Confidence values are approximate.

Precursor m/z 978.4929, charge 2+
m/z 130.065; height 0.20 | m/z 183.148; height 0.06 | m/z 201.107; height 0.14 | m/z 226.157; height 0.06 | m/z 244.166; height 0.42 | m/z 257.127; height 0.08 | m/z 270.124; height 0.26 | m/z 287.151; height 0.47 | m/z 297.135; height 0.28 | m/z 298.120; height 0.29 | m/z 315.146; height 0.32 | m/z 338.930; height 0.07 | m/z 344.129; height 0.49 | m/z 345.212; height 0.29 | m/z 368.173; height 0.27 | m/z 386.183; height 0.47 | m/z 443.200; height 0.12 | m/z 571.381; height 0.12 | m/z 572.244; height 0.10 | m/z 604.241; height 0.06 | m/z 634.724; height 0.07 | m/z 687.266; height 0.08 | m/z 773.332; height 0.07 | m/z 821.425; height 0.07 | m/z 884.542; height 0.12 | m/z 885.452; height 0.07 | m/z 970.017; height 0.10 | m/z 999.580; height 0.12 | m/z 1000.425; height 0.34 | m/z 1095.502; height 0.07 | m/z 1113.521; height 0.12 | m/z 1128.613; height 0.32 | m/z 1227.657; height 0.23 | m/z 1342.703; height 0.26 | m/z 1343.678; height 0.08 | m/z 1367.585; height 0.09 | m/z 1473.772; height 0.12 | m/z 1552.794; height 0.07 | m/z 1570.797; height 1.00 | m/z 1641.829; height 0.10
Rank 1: QWAPMDVEDALELLTPK [0.99]
Mods: none | Formula: C88H138N20O28S | Error: +0.1 ppm | Share of listed intensity explained: 72% | Bonds covered: 10 of 16 | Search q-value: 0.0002
Marked peaks:
* 1570.80 = y14
* 344.13 = int(PMD)
* 287.15 = a2
* 386.18 = b3
* 244.17 = y2
* 1128.61 = y10
* 315.15 = b2
* 345.21 = y3
* 298.12 = b2-NH3
* 297.14 = b2-H2O
* 368.17 = b3-H2O
* 1342.70 = y12
* 1473.77 = y13
* 999.58 = y9
* 884.54 = y8
* 571.38 = y5
* 1641.83 = y15
* 1367.59 = b12-H2O
* 687.27 = int(PMDVED)
* 1552.79 = y14-H2O
* 821.43 = y15(2+)
* 226.16 = y2-H2O

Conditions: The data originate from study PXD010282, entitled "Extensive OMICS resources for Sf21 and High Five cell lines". The study's record names Spodoptera frugiperda and Trichoplusia ni. Sample details: strain: High Five; material: cells; extract: tryptic peptides, high pH reversed-phase prefractionated; method: MaxQuant Andromeda peak list, HCD FTMS. Proteolysis was carried out with trypsin. Charge deconvolution was applied to those fragments whose charge was readable.